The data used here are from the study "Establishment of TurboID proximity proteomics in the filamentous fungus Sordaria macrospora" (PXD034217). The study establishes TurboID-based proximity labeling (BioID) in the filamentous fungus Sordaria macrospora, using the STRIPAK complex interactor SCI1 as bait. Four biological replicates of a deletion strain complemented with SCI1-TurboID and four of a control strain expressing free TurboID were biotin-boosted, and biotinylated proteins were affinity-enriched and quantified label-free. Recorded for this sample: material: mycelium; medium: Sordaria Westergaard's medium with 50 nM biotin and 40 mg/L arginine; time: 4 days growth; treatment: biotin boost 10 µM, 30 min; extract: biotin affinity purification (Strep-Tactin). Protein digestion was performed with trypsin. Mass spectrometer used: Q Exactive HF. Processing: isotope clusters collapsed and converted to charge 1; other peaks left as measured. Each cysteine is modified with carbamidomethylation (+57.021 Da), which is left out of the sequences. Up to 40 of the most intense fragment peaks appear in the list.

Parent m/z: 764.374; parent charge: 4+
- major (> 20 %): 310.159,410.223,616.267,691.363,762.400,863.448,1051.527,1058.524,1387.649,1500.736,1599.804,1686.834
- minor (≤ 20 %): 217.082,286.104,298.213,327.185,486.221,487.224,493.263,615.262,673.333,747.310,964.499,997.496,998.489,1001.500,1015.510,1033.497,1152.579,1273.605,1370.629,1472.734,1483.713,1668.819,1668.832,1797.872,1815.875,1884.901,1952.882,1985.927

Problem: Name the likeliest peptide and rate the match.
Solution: KEGDDKPQVFENIVSESTSTTAPTSSATK
Confidence in the match: 99%

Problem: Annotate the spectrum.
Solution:
493.26 → y5
691.36 → y7
762.40 → y8
863.45 → y9
964.50 → y10
1051.53 → y11
1152.58 → y12
997.50 → b9
1273.61 → b11
1387.65 → b12
1500.74 → b13
1599.80 → b14
1686.83 → b15
1815.88 → b16
1370.63 → b12-17
1483.71 → b13-17
1668.82 → b15-18
1797.87 → b16-18
1884.90 → b17-18
1472.73 → a13
217.08 → int(SE)

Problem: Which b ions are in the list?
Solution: b9, b11, b12, b13, b14, b15 and b16.

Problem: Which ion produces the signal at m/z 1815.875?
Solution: Assignment for m/z 1815.875: b16, i.e. the first 16 residues (KEGDDKPQVFENIVSE), charge 1+.

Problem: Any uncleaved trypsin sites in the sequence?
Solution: n = 1; after K1.